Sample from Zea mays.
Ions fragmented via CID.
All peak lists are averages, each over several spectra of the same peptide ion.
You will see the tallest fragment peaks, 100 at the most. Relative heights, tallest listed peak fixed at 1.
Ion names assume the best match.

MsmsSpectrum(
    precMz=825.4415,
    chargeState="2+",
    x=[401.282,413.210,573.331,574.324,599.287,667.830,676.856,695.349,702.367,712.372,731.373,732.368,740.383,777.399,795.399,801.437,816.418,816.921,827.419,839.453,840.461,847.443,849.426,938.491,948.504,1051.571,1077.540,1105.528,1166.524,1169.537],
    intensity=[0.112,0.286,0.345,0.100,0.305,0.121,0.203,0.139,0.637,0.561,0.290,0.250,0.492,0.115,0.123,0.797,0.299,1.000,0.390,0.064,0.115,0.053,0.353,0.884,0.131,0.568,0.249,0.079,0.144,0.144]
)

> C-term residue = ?
Arginine, written R.

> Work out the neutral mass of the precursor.
Applying (m/z − 1.00728) × 2 yields 1648.868 Da.

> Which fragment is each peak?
{"401.282": "y3 +LLR", "573.331": "y5 +GD", "702.367": "y6 +E", "801.437": "y7 +V", "938.491": "y8 +H", "1051.571": "y9 +I", "740.383": "y12²⁺ +QNW", "413.210": "b4", "599.287": "b5 +W", "712.372": "b6 +I", "849.426": "b7 +H", "948.504": "b8 +V", "1077.540": "b9 +E", "667.830": "y11-NH3²⁺", "731.373": "y12-H2O²⁺", "695.349": "b6-NH3", "816.418": "prec-H2O²⁺", "816.921": "prec-NH3²⁺"}

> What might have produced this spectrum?
AVQNWIHVEGDLLR - confident, 99%

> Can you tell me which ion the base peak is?
Peak at m/z 816.921, assigned prec-NH3²⁺: the whole peptide after loss of ammonia.

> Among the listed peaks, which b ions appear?
b4, b5, b6, b7, b8 and b9.

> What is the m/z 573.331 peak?
Peak m/z 573.331 -> y5: the last 5 residues (GDLLR), charge 1+.

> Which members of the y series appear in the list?
y3, y5, y6, y7, y8, y9 and y12.